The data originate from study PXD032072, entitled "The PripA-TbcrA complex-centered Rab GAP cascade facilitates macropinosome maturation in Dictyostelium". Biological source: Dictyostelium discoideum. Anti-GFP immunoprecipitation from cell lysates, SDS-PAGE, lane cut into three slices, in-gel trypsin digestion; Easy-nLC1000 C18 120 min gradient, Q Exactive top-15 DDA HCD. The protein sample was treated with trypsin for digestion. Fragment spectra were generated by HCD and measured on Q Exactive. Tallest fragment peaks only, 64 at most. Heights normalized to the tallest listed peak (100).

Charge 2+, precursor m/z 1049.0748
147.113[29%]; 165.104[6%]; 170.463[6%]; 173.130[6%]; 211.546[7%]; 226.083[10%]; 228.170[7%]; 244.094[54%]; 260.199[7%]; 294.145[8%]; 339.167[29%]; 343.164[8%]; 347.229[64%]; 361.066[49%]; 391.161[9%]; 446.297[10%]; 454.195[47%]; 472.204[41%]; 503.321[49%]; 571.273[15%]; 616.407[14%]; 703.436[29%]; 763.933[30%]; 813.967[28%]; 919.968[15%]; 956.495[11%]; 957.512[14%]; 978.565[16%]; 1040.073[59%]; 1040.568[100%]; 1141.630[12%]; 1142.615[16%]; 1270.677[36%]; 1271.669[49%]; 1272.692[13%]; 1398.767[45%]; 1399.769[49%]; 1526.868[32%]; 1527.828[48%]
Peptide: ENLDVKKEYFQSLGVSIK [99%]
Mods: none; Chemical formula: C95H153N23O30; Monoisotopic mass: 2096.1154 Da; Precursor error: +9.4 ppm; Share of listed intensity explained: 75%; Order not fixed by the main ion series: E1-N2, L3-D4, F10-Q11
Ion assignments: 147.113 (y1 +K) | 260.199 (y2 +I) | 347.229 (y3 +S) | 446.297 (y4 +V) | 503.321 (y5 +G) | 616.407 (y6 +L) | 703.436 (y7 +S) | 978.565 (y9 +FQ) | 1141.630 (y10 +Y) | 1270.677 (y11 +E) | 1398.767 (y12 +K) | 1526.868 (y13 +K) | 763.933 (y13++) | 244.094 (b2 +EN) | 472.204 (b4 +LD) | 571.273 (b5 +V) | 956.495 (b8 +KKE) | 226.083 (b2-H2O) | 339.167 (b3-H2O) | 454.195 (b4-H2O) | 1040.073 (parent-H2O++) | 1040.568 (parent-NH3++) | 228.170 (internal VK) | 343.164 (internal NLD) | 1399.769 (y12 isotope)